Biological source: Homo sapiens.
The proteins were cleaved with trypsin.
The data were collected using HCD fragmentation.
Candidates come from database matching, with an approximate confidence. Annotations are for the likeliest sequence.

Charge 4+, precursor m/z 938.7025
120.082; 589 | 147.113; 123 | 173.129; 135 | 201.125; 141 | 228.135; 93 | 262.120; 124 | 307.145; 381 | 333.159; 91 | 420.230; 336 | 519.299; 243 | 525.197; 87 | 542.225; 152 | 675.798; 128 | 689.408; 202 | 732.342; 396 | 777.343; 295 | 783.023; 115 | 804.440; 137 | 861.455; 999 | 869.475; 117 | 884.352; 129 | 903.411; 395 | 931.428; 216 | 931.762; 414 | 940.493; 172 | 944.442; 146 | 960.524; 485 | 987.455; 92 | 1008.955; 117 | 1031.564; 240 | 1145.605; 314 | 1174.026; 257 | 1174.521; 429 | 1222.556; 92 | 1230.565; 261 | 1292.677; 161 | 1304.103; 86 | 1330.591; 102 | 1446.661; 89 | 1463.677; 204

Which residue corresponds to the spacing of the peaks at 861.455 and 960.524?
The separation is 99.069, consistent with valine (V) at residue mass 99.068.

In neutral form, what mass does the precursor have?
By the relation M = (m/z − 1.00728) × 4, M is 3750.781 Da.

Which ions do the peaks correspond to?
y(1) +K 147.113
y(2) +C[Carbamidomethyl] 307.145
y(3) +L 420.230
y(4) +V 519.299
y(6) +GI 689.408
y(7) +D 804.440
y(8) +G 861.455
y(9) +V 960.524
y(10) +A 1031.564
y(11) +N 1145.605
y(12) +F 1292.677
b(2) +[Carbamyl]-AL 228.135
b(11)²⁺ 675.798
b(12) +I 1463.677
b(12)²⁺ 732.342
b(15)²⁺ +PMN 903.411
b(17)²⁺ +PN 1008.955
b(20)²⁺ +TND 1174.026
b(20)³⁺ 783.023
b(21)²⁺ +L 1230.565
b(22)²⁺ +F 1304.103
b(24)³⁺ +NA 931.428
b(12)-NH3 1446.661
FN internal 262.120
FNA internal 333.159
PNTND internal 542.225
imm. F 120.082
b(24)³⁺ isotope 931.762
b(20)²⁺ isotope 1174.521

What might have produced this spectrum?
[Carbamyl]-ALENDPDC[Carbamidomethyl]RHVIPMNPNTNDLFNAVGDGIVLC[Carbamidomethyl]K
Reliability: 99%

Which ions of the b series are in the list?
b2, b11, b12, b15, b17, b20, b21, b22 and b24.